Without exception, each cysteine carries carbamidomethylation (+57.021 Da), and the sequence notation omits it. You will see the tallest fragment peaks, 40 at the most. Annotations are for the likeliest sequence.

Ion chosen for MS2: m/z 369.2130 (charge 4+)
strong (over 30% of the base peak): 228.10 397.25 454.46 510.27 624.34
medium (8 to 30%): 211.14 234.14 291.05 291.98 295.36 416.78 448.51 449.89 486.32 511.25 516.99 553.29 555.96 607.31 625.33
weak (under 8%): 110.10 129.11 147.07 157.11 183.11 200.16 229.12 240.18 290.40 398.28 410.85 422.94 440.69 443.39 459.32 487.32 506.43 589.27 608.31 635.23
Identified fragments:
y(12)+++: 454.46
y(11)++: 624.34
b(11)++: 607.31
y(8)++: 449.89
y(11)+++: 416.78
y(5)++: 295.36
y(10)++: 555.96
y(9)++: 506.43
y(5): 589.27
b(8)++: 443.39
imm(H): 110.10
y(1)-H2O: 157.11
Likeliest peptide: IIHVLTAHPTESR
Probability correct: 0.90
Alternatives: nothing close

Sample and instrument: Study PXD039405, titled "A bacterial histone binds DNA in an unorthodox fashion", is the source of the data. The study tests whether the histone-fold protein Bd0055 is an abundant chromatin component in the predatory bacterium Bdellovibrio bacteriovorus. Label-free proteomics was done on whole cell extracts of attack-phase cells and on sucrose-gradient fractions (soluble top fraction versus nucleoid fraction) to measure protein abundance and nucleoid enrichment. This deposit holds whole cell extract runs and top-fraction runs, each in duplicate. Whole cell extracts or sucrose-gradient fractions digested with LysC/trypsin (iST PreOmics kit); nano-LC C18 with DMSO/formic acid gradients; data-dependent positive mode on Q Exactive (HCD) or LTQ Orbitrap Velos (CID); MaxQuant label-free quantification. The proteins had been digested by trypsin. Fragmentation was done with CID. The fragment scans are low resolution (about ±0.5 m/z).